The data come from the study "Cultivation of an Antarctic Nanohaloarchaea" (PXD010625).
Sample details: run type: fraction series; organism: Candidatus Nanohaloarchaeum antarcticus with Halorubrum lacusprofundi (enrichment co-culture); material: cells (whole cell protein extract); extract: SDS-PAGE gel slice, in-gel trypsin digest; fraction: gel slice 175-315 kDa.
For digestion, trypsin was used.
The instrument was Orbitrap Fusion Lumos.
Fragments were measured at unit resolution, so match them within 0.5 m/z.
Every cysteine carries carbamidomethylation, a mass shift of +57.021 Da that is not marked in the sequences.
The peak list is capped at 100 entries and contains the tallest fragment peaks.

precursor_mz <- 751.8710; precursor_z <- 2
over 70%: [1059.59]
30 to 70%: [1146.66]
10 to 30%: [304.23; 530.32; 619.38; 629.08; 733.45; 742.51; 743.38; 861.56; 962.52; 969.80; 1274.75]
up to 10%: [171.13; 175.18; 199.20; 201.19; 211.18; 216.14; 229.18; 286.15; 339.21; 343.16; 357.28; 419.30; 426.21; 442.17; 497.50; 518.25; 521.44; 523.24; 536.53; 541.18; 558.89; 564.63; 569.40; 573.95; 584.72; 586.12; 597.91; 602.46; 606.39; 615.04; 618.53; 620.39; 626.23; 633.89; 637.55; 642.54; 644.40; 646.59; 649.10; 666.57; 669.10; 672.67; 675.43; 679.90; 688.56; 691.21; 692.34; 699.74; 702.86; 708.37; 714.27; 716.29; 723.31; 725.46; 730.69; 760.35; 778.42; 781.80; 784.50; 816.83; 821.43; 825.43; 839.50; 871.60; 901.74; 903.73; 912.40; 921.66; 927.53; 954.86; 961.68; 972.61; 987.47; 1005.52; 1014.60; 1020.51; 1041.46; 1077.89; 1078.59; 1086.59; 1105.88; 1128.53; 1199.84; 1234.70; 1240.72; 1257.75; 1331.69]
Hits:
1. EVQSPTLETVDER, 99%
Chemical formula: C62H103N17O26
Calculated mass: 1501.7260 Da
Error: +1.0 ppm
Intensity explained: 45%
Cleavages seen: 10 of 12
Measured neutral mass: 1501.727 Da
Residues the ladder does not order: E1-V2, L7-E8
Ion assignments:
ion	m/z
y1	175.18
a2	201.19
b2-H2O	211.18
b2	229.18
y2	304.23
b3-H2O	339.21
b3	357.28
y3	419.30
b4-H2O	426.21
y4	518.25
b5-H2O	523.24
y9²⁺	530.32
y5	619.38
y5 isotope	620.39
y11-H2O²⁺	629.08
b6	642.54
y7	861.56
y8	962.52
y9	1059.59
y10	1146.66
y11-NH3	1257.75
y11	1274.75